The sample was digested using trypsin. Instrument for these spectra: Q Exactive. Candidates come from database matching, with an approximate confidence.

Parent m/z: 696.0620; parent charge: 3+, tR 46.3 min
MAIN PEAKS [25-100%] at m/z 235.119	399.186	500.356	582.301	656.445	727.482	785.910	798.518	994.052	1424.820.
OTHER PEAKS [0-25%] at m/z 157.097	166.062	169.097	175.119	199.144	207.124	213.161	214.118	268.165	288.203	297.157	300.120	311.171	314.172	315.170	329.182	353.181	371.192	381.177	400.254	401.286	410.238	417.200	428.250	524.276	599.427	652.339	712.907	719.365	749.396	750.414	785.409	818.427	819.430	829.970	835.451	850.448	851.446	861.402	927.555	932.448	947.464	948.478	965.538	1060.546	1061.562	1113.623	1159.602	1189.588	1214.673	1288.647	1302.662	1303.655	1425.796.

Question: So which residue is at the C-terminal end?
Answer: R (arginine).

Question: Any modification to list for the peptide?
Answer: No, there is none to report.

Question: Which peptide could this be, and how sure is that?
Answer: VGGTIPHPITGEEAAGVVLLR
Certainty: almost certain, 99%

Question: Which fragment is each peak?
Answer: 157.097 [b2], 175.119 [y1], 199.144 [int. VV], 207.124 [int. PH-CO], 213.161 [int. VL], 214.118 [b3], 235.119 [int. PH], 288.203 [y2], 297.157 [b4-H2O], 315.170 [b4], 329.182 [int. GGTI], 400.254 [a5], 401.286 [y3], 410.238 [b5-H2O], 428.250 [b5], 500.356 [y4], 599.427 [y5], 656.445 [y6], 712.907 [y14(2+)], 727.482 [y7], 798.518 [y8], 829.970 [y16(2+)], 927.555 [y9], 965.538 [y19(2+)], 994.052 [y20(2+)], 1113.623 [y11], 1159.602 [b12], 1214.673 [y12], 1288.647 [b13], 1424.820 [y14]

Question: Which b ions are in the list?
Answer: b2, b3, b4, b5, b12 and b13.

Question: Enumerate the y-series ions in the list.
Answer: y1, y2, y3, y4, y5, y6, y7, y8, y9, y11, y12, y14, y16, y19 and y20.

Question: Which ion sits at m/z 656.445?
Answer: The ion y6 accounts for m/z 656.445: the last 6 residues (GVVLLR), charge 1+.